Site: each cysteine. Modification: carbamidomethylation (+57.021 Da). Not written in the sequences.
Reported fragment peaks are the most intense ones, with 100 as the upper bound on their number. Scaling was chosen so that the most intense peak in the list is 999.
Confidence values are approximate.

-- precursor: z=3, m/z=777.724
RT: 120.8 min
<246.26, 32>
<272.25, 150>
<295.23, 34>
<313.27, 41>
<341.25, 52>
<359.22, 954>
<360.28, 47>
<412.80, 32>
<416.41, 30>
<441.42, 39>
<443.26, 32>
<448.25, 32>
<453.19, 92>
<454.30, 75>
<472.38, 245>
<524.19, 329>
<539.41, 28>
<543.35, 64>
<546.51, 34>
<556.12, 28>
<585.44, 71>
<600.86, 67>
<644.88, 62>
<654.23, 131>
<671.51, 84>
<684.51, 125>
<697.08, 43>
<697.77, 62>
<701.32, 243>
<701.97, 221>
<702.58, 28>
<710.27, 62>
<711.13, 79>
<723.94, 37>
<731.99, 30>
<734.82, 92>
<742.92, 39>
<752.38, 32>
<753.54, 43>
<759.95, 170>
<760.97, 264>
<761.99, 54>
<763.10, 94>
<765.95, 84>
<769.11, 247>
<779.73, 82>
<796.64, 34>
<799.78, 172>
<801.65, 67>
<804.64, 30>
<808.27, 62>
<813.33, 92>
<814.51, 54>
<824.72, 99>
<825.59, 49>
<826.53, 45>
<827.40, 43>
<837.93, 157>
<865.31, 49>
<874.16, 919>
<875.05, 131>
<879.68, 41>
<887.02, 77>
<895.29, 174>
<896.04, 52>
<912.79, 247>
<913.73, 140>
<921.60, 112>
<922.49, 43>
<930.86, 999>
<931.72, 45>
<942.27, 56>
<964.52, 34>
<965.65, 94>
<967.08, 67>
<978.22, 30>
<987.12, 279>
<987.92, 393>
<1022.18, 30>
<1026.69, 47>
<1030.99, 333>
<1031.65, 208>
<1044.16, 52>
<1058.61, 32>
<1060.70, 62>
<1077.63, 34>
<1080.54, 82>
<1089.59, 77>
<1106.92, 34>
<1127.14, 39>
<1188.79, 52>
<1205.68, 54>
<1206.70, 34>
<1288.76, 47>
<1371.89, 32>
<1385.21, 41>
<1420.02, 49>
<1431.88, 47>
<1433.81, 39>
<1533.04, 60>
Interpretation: EPEDAFCDIQTIIDVLLSPR
Confidence: 99%
Elemental formula: C102H163N25O35S | Calculated monoisotopic mass: 2330.1464 Da | Intensity explained: 52% | Backbone bonds with an ion: 10 of 19 | Protein: Uncharacterized protein (Tb09.211.1880, Q38DW6) | Taxon: Trypanosoma brucei | Precursor neutral mass: 2330.150 Da | Order taken from the database: E1-D8, I13-D14, P19-R20
Ion assignments: y2+ 272.25; y3-H2O+ 341.25; y3+ 359.22; y3+ isotope 360.28; a4+ 443.26; b4-H2O+ 453.19; y4+ 472.38; b5-H2O+ 524.19; y5+ 585.44; b11-H2O++ 644.88; b11++ 654.23; y6+ 684.51; b12-H2O++ 701.32; b14++ 824.72; b15++ 874.16; y8+ 912.79; y8+ isotope 913.73; b16-H2O++ 921.60; b16++ or y16++ 930.86; b8+ 964.52; b17++ 987.12; b18++ 1030.99; b9+ 1077.63; b10+ 1205.68; b10+ isotope 1206.70

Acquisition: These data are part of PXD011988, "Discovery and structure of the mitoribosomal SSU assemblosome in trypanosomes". The sample was sourced from Trypanosoma brucei brucei TREU927. Proteolysis: trypsin. Note that the instrument was LTQ Orbitrap Elite. Fragment masses are of low resolution, good to about 0.5 m/z.